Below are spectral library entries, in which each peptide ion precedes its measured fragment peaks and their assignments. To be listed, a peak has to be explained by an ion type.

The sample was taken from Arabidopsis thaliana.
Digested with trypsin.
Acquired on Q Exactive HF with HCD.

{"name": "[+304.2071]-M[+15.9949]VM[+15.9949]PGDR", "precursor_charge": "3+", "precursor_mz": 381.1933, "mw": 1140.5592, "peaks": {"112.09": [9, "immonium R-NH3"], "158.09": [19, "y1-NH3+"], "175.12": [79, "y1+"], "270.11": [8, "int. PGD"], "305.21": [100, "tag ion"], "330.14": [7, "y3-NH3+"], "347.17": [10, "y3+"], "427.19": [15, "y4-NH3+"], "444.22": [88, "y4+"], "452.25": [89, "b1+"], "487.32": [12, "b2-CH4SO+"], "523.32": [13, "a2+"], "527.26": [6, "y5-CH4SO+"], "551.32": [32, "b2+"]}}
Chance of being right: 99%

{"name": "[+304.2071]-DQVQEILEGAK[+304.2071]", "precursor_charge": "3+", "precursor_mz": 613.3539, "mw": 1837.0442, "peaks": {"101.07": [20, "immonium Q"], "102.06": [21, "immonium E"], "240.10": [7, "int. EGA-H2O"], "258.11": [21, "int. EGA"], "305.21": [29, "tag ion"], "420.24": [19, "b1+"], "451.32": [100, "y1+"], "522.36": [19, "y2+"], "548.30": [59, "b2+"], "579.38": [42, "y3+"], "619.37": [10, "a3+"], "647.37": [47, "b3+"], "708.42": [19, "y4+"], "775.42": [19, "b4+"], "821.50": [9, "y5+"], "904.47": [51, "b5+"]}}
Chance of being right: 99%

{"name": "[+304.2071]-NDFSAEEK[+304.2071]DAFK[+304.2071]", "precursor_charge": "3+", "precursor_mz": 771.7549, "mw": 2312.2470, "peaks": {"120.08": [10, "immonium F"], "305.21": [70, "tag ion"], "391.26": [8, "a1+"], "419.26": [33, "b1+"], "451.32": [93, "y1+"], "534.29": [100, "b2+"], "598.39": [41, "y2+"], "653.36": [9, "a3+"], "669.43": [84, "y3+"], "673.40": [10, "y6++"], "681.35": [29, "b3+"], "740.39": [8, "a4+"], "765.41": [8, "b8++"], "768.38": [29, "b4+"], "784.45": [36, "y4+"], "822.92": [37, "b9++"], "839.42": [20, "b5+"], "858.44": [11, "b10++"], "890.49": [13, "y10++"], "968.46": [26, "b6+"], "1097.50": [21, "b7+"]}}
Chance of being right: 99%